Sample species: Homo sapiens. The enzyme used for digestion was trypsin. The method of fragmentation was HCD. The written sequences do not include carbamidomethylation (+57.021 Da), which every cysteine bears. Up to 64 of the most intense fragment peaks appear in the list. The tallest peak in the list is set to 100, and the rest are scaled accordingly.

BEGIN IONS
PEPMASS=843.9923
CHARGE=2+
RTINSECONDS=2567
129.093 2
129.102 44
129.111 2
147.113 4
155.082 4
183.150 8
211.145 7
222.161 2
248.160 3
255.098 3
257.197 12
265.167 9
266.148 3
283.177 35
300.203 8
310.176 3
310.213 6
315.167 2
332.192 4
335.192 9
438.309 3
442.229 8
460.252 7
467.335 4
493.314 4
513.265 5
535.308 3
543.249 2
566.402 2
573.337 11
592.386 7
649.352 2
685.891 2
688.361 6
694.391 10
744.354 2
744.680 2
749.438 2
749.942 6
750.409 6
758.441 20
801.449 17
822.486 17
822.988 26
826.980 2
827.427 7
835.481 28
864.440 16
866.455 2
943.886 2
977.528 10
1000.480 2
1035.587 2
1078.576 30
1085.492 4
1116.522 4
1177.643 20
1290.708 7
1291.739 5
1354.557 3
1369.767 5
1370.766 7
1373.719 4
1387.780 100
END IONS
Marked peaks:
147.113: y1
248.160: y2
335.192: y3
535.308: y5
649.352: y6
864.440: y8
977.528: y9
1078.576: y10
1177.643: y11
1387.780: y13
694.391: y13^2
758.441: y14^2
300.203: b2
129.102: y1-18
1369.767: y13-18
1370.766: y13-17
749.438: y14-18^2
283.177: b2-17
493.314: b4-17
592.386: b5-17
835.481: precursor-17^2
183.150: int. PI-28
211.145: int. PI
310.213: int. PIV
315.167: int. NSI
438.309: int. KPIV
Best candidate: (carb)-KKPIVTINTNSISTK
Estimated confidence: 99%
Mods: carbamylation on the N-terminus
Elemental formula: C73H131N21O24
Cleavages seen: 11 of 14
Organism: Homo sapiens
Order taken from the database: P3-I4, N8-T9, S11-I12